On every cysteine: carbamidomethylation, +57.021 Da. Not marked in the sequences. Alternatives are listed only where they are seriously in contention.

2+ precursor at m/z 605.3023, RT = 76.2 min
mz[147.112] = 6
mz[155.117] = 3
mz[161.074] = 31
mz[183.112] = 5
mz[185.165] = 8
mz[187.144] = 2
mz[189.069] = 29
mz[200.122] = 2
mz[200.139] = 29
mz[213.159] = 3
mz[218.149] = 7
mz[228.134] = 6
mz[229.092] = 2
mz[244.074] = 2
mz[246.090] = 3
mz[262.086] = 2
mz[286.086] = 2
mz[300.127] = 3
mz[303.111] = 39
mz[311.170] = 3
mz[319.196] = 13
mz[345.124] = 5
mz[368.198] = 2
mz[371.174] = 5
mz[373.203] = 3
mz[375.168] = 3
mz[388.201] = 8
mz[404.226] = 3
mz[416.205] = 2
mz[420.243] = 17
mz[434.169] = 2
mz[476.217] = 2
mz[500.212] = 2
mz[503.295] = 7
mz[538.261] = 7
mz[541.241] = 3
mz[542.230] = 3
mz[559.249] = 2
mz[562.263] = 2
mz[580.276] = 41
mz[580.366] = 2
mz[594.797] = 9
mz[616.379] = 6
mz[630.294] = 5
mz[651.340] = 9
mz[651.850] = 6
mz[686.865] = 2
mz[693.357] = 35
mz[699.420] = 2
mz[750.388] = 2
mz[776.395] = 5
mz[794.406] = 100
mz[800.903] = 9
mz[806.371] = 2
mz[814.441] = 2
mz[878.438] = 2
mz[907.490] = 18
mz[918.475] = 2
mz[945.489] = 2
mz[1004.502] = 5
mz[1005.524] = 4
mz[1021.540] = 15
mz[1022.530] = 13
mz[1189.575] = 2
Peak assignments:
147.11	y(1) +K
218.15	y(2) +A
319.20	y(3) +T
420.24	y(4) +T
580.28	y(5) +C
693.36	y(6) +I
794.41	y(7) +T
907.49	y(8) +I
1021.54	y(9) +N
189.07	b(2) +GM
303.11	b(3) +N
200.14	y(2)-H2O
562.26	y(5)-H2O
776.40	y(7)-H2O
1004.50	y(9)-NH3
286.09	b(3)-NH3
500.21	b(5)-NH3
161.07	a(2)
228.13	internal NI
244.07	internal CT-H2O
246.09	internal MN
262.09	internal CT
375.17	internal TIC
434.17	internal CTTA
476.22	internal TICT
ID: GMNITICTTAK (confident)
Modified residues: only the fixed ones | Molecular formula: C49H88N14O17S2 | Calculated mass: 1208.5893 Da | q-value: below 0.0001 | Protein match: Large ribosomal subunit protein uL5 (rplE, Q6MJ25) | Species: Bdellovibrio bacteriovorus | Observed mass: 1208.590 Da | Order taken from the database: G1-M2

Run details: Protease for the digest: trypsin. The fragmentation method was HCD.